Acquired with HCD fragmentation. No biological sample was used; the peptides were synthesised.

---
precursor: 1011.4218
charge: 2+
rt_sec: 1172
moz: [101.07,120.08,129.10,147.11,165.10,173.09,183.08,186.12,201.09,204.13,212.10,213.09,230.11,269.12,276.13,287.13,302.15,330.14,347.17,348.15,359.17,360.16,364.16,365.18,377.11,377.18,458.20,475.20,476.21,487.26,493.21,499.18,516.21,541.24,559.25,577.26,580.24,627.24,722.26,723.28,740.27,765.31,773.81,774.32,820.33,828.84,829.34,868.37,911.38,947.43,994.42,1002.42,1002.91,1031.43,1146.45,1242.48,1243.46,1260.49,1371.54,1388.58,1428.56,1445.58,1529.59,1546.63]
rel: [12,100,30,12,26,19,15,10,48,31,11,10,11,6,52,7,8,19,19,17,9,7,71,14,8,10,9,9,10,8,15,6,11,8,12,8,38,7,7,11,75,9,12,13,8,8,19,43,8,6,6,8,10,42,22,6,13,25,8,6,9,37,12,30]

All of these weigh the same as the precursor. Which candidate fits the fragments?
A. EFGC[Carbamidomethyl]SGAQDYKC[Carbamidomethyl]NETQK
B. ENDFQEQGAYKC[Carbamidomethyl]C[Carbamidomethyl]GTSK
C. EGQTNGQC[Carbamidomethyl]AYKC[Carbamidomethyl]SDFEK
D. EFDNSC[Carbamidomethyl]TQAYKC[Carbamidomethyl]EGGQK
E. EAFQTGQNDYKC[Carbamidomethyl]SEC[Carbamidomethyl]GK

Answer: E (EAFQTGQNDYKC[Carbamidomethyl]SEC[Carbamidomethyl]GK). Totals of matched b and y ions: 1 for A, 2 for B, 1 for C, 1 for D and 21 for E.

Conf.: 0.99
Assigned peaks: y1 at 147.11, y2 at 204.13, y3 at 364.16, y4 at 493.21, y5 at 580.24, y6 at 740.27, y7 at 868.37, y8 at 1031.43, y9 at 1146.45, y10 at 1260.49, y11 at 1388.58, y12 at 1445.58, y12^2 at 723.28, y13 at 1546.63, y13^2 at 773.81, y15^2 at 911.38, b2 at 201.09, b3 at 348.15, b4 at 476.21, b5 at 577.26, b13^2 at 765.31, y1-H2O at 129.10, y2-H2O at 186.12, y4-H2O at 475.20, y6-H2O at 722.26, y10-H2O at 1242.48, y10-NH3 at 1243.46, y11-NH3 at 1371.54, y12-NH3 at 1428.56, y13-NH3 at 1529.59, y14-H2O^2 at 828.84, y14-NH3^2 at 829.34, b2-H2O at 183.08, b3-H2O at 330.14, b4-H2O at 458.20, b5-H2O at 559.25, a2 at 173.09, prec-H2O^2 at 1002.42, prec-NH3^2 at 1002.91, QT-H2O internal at 212.10, QT internal at 230.11, QTG-H2O internal at 269.12, FQ internal at 276.13, QTG internal at 287.13, AFQ internal at 347.17, C[Carbamidomethyl]SE internal at 377.11, FQT internal at 377.18, imm. Q at 101.07, imm. F at 120.08, y13^2 13C at 774.32